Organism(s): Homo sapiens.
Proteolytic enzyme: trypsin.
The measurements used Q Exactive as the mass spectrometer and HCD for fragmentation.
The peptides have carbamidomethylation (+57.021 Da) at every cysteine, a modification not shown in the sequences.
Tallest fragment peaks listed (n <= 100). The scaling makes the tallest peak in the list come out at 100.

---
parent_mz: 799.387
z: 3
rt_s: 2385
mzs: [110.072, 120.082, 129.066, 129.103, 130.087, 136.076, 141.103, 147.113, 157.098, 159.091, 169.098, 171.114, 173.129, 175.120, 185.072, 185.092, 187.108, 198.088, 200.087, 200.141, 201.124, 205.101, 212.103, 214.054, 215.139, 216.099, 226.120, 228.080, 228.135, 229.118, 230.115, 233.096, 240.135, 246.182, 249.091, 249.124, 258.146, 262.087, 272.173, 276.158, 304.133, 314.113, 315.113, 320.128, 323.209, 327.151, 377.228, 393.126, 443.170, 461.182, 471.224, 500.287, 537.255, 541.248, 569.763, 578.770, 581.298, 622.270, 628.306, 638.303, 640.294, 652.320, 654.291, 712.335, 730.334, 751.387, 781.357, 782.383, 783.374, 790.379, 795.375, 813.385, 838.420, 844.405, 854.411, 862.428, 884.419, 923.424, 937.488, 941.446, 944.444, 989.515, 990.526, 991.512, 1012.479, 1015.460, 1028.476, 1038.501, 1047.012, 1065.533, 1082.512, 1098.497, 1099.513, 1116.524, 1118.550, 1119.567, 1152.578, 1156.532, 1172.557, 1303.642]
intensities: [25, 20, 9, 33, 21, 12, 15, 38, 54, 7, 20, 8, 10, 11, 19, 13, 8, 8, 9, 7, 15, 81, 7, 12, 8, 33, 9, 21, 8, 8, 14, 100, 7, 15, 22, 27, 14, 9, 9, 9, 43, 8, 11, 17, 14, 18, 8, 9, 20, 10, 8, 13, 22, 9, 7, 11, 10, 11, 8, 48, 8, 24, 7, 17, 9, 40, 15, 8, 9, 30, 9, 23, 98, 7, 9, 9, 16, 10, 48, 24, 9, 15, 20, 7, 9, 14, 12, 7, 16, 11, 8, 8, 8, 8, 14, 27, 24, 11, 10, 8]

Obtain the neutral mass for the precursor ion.
That works out to 2395.139 Da: (m/z − 1.00728) × 3.

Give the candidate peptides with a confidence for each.
TMAPPKEEMTQSQVSITCMVK
Chance of being right: 99%

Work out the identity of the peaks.
129.103 (y1-H2O), 130.087 (y1-NH3), 141.103 (internal AP-CO), 147.113 (y1), 169.098 (internal AP), 173.129 (internal SI-CO), 187.108 (internal VS), 198.088 (internal QS-H2O), 200.141 (internal QV-CO), 201.124 (internal SI), 205.101 (a2), 212.103 (internal TQ-H2O), 215.139 (internal IT), 216.099 (internal QS), 228.135 (internal QV), 230.115 (internal TQ), 233.096 (b2), 240.135 (internal KE-H2O), 246.182 (y2), 258.146 (internal KE), 262.087 (internal TC), 304.133 (b3), 323.209 (internal PPK), 393.126 (internal TCM), 537.255 (y4), 581.298 (internal PPKEE), 638.303 (y5), 712.335 (internal PPKEEM), 730.334 (b13++), 751.387 (y6), 838.420 (y7), 884.419 (b8), 937.488 (y8), 941.446 (y16-NH3++), 1015.460 (b9), 1038.501 (y18-NH3++), 1047.012 (y18++), 1098.497 (b10-H2O), 1152.578 (y10)

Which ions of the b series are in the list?
b2, b3, b8, b9 and b13.

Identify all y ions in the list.
y1, y2, y4, y5, y6, y7, y8, y10 and y18.